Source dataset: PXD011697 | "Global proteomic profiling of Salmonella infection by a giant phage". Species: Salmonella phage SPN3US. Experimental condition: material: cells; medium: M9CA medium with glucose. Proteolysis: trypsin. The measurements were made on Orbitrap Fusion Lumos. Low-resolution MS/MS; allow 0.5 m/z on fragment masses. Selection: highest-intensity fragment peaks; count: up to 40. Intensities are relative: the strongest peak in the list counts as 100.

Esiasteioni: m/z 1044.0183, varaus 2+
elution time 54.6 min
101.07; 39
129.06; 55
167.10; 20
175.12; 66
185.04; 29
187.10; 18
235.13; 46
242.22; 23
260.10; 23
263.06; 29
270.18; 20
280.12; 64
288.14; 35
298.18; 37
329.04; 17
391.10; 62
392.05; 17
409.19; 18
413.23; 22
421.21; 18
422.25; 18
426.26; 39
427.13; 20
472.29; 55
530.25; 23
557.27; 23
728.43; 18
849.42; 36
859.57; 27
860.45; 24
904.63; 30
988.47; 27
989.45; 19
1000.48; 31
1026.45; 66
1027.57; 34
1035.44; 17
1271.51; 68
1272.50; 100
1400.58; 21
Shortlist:
1. MMQPSIKPADEGSAGDIIAR, 90%
PTMs: none
Formula: C87H147N25O30S2
Theoretical neutral mass: 2086.0187 Da
Error: +1.6 ppm
Intensity explained: 35%
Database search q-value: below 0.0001
Peak annotations:
| m/z | ion |
|---|---|
| 175.12 | y1 |
| 235.13 | a2 |
| 263.06 | b2 |
| 391.10 | b3 |
| 392.05 | b3 13C |
| 472.29 | y4 |
| 557.27 | b5-H2O |
| 849.42 | y17²⁺ |
| 859.57 | y9 |
| 988.47 | y10 |
| 989.45 | y10 13C |
| 1271.51 | y13 |